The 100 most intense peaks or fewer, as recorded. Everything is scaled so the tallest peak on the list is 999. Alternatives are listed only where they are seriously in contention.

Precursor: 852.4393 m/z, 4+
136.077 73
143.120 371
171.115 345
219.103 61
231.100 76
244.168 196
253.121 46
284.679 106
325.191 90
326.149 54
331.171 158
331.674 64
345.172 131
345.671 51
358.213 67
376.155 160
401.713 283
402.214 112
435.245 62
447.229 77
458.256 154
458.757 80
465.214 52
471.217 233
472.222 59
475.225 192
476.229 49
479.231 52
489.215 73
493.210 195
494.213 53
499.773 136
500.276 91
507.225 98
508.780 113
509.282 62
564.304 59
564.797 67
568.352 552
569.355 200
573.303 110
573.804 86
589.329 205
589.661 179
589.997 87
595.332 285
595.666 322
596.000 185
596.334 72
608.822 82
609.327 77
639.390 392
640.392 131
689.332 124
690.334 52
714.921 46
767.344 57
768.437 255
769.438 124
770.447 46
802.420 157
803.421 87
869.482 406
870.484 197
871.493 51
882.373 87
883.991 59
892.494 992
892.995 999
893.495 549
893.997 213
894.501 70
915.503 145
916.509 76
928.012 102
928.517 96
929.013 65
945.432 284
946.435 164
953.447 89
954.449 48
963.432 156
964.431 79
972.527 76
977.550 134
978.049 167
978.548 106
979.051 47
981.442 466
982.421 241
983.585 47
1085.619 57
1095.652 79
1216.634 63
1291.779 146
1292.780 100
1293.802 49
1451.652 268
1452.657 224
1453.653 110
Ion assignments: 892.995 [y16++ isotope], 892.494 [y16++], 568.352 [y5+], 893.495 [y16++ 2nd isotope], 869.482 [y8+], 639.390 [y6+], 595.666 [y16+++ isotope], 595.332 [y16+++], 768.437 [y7+], 893.997 [y16++ 3rd isotope], 569.355 [y5+ isotope], 870.484 [y8+ isotope], 244.168 [y2+], 596.000 [y16+++ 2nd isotope], 978.049 [y18++ isotope], 977.550 [y18++], 640.392 [y6+ isotope], 689.332 [int(PDEHPI)], 769.438 [y7+ isotope], 978.548 [y18++ 2nd isotope], 284.679 [y5++], 928.012 [y17++], 928.517 [y17++ isotope], 325.191 [int(PLN)], 1095.652 [y10+], 136.077 [Imm-Y], 596.334 [y16+++ 3rd isotope], 358.213 [y3+], 929.013 [y17++ 2nd isotope], 435.245 [y8++], 690.334 [int(PDEHPI) isotope], 871.493 [y8+ 2nd isotope], 979.051 [y18++ 3rd isotope], 770.447 [y7+ 2nd isotope]
Best hit: (carb)-WYHTFYNELRVAPDEHPILLTEAPLNPK, 90%
Formula: C159H232N40O44
Calculated mass: 3405.7146 Da
Matched intensity: 48%
Cleavages seen: 10 of 27
Protein: Beta-actin-like protein 2 (ACTBL2, Q562R1)
Residues: 87-114
Protein's organism: Homo sapiens
Measured neutral mass: 3405.728 Da

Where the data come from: The sample was taken from Homo sapiens. Fragmentation = HCD.